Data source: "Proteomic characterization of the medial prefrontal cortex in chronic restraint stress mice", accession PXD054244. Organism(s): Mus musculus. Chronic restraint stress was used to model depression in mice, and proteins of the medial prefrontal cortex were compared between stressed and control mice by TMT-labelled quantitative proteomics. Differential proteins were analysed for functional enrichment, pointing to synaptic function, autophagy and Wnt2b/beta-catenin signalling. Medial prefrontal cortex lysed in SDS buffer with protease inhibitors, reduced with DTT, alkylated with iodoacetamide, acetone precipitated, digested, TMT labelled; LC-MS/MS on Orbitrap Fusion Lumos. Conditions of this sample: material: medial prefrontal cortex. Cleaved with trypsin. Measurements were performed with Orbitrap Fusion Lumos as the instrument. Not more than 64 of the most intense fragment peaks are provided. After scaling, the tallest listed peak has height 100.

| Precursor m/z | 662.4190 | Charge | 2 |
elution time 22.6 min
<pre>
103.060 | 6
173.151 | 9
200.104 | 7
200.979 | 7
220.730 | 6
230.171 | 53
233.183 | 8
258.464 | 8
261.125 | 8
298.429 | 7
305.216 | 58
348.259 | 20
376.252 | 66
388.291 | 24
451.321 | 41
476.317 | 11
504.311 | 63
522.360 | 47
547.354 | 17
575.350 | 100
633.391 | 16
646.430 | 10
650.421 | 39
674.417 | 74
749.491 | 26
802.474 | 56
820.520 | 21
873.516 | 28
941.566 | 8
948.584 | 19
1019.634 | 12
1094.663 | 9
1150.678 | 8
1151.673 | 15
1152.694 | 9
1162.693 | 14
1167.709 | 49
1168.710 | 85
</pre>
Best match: (tmtpro)-AQAVQAK(tmtpro) - 0.99
PTMs: a TMTpro tag on the N-terminus and a TMTpro tag on K7; Cleavages seen: 6 of 6; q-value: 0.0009; Species: Mus musculus; Order not fixed by the main ion series: none
Fragment annotation:
200.10,int(QA)
305.22,cleaved tag
348.26,a1
376.25,b1
451.32,y1
476.32,a2
504.31,b2
522.36,y2
547.35,a3
575.35,b3
633.39,y3-17
650.42,y3
674.42,b4
749.49,y4
802.47,b5
820.52,y5
873.52,b6
948.58,y6